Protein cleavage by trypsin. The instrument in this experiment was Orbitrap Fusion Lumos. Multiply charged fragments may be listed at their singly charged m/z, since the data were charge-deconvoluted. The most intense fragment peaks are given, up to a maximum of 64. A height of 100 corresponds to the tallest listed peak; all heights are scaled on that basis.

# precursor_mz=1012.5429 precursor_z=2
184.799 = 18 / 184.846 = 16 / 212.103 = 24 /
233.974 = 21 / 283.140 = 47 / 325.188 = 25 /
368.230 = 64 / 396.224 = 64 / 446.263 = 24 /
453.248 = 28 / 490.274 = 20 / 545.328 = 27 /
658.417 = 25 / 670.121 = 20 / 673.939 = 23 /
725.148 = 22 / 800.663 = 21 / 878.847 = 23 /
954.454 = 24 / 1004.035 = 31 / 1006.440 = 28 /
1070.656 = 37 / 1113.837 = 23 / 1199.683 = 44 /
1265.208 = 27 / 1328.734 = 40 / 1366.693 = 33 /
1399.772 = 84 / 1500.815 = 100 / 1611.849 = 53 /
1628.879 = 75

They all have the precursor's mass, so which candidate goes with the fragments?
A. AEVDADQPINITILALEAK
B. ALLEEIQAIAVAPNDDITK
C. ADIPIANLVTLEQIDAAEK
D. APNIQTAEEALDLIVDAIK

D; APNIQTAEEALDLIVDAIK.

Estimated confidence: 0.90
Explained peaks:
y4 446.263
y5 545.328
y6 658.417
y10 1070.656
y11 1199.683
y12 1328.734
y13 1399.772
y14 1500.815
y15 1628.879
b3 283.140
b4 396.224
b9 954.454
b13 1366.693
y15-NH3 1611.849
a4 368.230
p-NH3++ 1004.035
PN internal 212.103
PNI internal 325.188
PNIQ internal 453.248